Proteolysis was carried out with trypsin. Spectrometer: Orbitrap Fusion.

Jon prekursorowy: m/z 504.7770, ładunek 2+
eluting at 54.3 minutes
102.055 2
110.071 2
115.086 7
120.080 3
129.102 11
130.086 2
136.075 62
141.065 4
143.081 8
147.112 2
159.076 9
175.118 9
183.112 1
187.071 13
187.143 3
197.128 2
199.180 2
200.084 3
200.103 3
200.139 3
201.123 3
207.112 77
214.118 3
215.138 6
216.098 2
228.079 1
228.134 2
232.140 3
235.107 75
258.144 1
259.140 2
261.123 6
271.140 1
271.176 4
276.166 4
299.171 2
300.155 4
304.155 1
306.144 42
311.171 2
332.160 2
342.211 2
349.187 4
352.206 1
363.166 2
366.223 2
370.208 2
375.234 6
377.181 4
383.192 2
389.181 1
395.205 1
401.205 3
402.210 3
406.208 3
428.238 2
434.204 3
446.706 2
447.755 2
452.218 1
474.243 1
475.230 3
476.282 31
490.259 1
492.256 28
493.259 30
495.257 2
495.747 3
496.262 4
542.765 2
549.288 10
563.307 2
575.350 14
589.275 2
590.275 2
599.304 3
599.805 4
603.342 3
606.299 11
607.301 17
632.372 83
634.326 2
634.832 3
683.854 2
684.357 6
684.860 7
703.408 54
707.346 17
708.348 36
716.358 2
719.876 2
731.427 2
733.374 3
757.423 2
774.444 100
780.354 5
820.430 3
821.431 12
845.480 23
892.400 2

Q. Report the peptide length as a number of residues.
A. 10 residues.

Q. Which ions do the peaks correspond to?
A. y1 +R (175.118) | y2 +T (276.166) | y3 +V (375.234) | y4 +T (476.282) | y5 +V (575.350) | y6 +G (632.372) | y7 +A (703.408) | y7^2 (352.206) | y8 +A (774.444) | y9 +A (845.480) | b2 +YA (235.107) | b3 +A (306.144) | b4 +A (377.181) | b5 +G (434.204) | y2-NH3 (259.140) | y8-NH3 (757.423) | a2 (207.112) | a4 (349.187) | a5 (406.208) | precursor-NH3^2 (496.262) | internal AA-CO (115.086) | internal AA (143.081) | internal VT-H2O (183.112) | internal AAG (200.103) | internal VT (201.123) | internal AAA (214.118) | internal AGV (228.134) | internal GVT (258.144) | internal AAAG (271.140) | internal AAGV (299.171) | imm(Y) (136.075)

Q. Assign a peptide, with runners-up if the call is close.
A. YAAAGVTVTR
Estimated confidence: confident
Apparently also in the isolation window: GEITNPYGR, 2+, precursor 503.75. Ions: b2 (187.071) | y2 (232.140) | b3 (300.155) | y3 (395.205) | b4 (401.205) | y4 (492.256) | y5 (606.299) | y6 (707.346) | y7 (820.430)